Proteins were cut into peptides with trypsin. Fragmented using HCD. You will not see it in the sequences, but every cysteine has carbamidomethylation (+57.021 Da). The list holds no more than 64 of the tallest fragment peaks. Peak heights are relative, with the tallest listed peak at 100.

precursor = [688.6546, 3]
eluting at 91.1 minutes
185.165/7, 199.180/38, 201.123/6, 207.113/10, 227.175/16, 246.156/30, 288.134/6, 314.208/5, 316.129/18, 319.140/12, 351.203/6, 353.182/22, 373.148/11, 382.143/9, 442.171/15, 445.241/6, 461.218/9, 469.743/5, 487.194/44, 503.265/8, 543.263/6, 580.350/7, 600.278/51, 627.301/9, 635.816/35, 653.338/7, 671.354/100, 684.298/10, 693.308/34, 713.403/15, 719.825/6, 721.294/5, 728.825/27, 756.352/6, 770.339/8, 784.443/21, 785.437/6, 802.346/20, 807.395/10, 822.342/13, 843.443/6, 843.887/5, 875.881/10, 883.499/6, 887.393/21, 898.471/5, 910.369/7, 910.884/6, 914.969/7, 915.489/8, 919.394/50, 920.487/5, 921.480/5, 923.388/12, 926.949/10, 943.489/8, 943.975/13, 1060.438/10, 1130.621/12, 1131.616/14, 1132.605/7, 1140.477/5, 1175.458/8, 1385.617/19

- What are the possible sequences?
  LLSFM[+15.9949]APIDHTTMNDDAR
How sure: 0.99

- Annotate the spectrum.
  246.156 -> y2, 721.294 -> y6, 822.342 -> y7, 923.388 -> y8, 1060.438 -> y9, 1385.617 -> y12, 693.308 -> y12++, 728.825 -> y13++, 802.346 -> y14++, 875.881 -> y15++, 919.394 -> y16++, 227.175 -> b2, 314.208 -> b3, 684.298 -> y12-H2O++, 719.825 -> y13-H2O++, 887.393 -> y16-CH4SO++, 910.884 -> y16-NH3++, 843.887 -> b15-NH3++, 199.180 -> a2, 382.143 -> int(SFM[+15.9949])